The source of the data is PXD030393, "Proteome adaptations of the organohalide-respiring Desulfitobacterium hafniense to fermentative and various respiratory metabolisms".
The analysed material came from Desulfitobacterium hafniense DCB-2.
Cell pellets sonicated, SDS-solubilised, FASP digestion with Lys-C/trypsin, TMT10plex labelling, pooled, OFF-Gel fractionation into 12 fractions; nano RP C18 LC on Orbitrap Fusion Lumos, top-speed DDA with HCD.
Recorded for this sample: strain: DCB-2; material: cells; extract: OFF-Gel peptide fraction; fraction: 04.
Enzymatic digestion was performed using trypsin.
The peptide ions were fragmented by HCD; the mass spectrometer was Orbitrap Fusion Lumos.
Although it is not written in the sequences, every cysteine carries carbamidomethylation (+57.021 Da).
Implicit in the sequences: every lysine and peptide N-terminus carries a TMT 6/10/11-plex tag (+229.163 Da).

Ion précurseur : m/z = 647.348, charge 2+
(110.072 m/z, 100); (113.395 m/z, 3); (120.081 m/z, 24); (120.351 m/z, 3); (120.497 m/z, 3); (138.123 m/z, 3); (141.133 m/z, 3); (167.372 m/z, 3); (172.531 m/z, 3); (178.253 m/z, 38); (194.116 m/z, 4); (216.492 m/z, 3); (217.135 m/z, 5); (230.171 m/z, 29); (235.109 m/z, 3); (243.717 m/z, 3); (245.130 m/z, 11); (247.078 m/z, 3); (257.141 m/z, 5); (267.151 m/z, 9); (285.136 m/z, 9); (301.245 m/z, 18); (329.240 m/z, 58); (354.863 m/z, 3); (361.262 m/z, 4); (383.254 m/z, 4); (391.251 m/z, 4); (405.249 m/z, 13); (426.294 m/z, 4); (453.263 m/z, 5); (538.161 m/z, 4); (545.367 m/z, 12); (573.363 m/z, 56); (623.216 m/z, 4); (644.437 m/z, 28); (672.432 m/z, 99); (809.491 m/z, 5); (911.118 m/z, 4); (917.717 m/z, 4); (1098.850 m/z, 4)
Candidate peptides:
1. VPFVHFFDG (confidence 90%)
Modified residues: only the fixed ones; Formula: C62[13C]4H89N12[15N]O14; Matched intensity: 80%; Cleavages seen: 5 of 8; Protein: Pyruvate:ferredoxin oxidoreductase (Dhaf_0054, B8FY18); Position in protein: 164-172; Observed mass: 1292.681 Da; Residues the ladder does not order: F6-G9
Ions assigned: {"329.240": "b(1)", "426.294": "b(2)", "573.363": "b(3)", "672.432": "b(4)", "809.491": "b(5)", "405.249": "b(5)++", "301.245": "a(1)", "545.367": "a(3)", "644.437": "a(4)", "217.135": "int PF-CO", "245.130": "int PF", "257.141": "int HF-CO", "285.136": "int HF", "110.072": "imm H", "120.081": "imm F", "230.171": "whole tag"}